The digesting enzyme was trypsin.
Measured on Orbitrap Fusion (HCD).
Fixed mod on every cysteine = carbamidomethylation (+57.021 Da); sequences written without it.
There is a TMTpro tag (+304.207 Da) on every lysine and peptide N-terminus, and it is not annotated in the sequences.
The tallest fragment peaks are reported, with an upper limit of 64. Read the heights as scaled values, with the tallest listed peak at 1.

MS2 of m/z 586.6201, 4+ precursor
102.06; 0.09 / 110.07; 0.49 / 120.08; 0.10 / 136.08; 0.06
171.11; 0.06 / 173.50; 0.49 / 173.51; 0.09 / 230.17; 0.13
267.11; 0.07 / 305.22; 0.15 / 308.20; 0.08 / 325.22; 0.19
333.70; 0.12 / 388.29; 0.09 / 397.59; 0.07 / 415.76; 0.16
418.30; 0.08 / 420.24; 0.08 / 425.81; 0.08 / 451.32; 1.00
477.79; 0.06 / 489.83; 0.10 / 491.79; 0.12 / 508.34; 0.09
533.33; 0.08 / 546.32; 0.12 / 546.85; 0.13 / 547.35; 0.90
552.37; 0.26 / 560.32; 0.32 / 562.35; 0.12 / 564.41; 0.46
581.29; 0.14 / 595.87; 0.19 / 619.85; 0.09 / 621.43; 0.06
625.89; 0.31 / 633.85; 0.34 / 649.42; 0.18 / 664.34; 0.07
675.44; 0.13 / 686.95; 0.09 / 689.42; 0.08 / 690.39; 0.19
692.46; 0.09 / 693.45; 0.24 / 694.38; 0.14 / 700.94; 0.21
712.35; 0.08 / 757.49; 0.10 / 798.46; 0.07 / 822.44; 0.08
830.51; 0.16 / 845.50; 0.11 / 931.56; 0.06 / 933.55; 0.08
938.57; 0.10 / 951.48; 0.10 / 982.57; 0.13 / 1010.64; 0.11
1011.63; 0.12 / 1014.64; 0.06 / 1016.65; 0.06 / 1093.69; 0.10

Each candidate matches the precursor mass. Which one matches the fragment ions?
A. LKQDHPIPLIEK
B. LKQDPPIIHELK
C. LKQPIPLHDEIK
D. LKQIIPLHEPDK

B, sequence LKQDPPIIHELK. b and y ions matched: 9 for A, 14 for B, 6 for C and 4 for D.

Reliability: 0.99
Ion assignments: y1 (451.32); y2 (564.41); y3 (693.45); y4 (830.51); y4(2+) (415.76); y8(2+) (625.89); b1 (418.30); b2(2+) (425.81); b3(2+) (489.83); b4 (1093.69); b4(2+) (547.35); b5(2+) (595.87); b7(2+) (700.94); b8(2+) (757.49); y3-H2O (675.44); b11-NH3(2+) (938.57); int. HE (267.11); int. PPI (308.20); immonium E (102.06); immonium H (110.07); intact tag (305.22)
Probably mixed in: M[+15.9949]ELQEIQLK, charge 3, m/z 586.01; its peaks: b2 (581.29); y3 (692.46); b3 (694.38); b4 (822.44); b5 (951.48)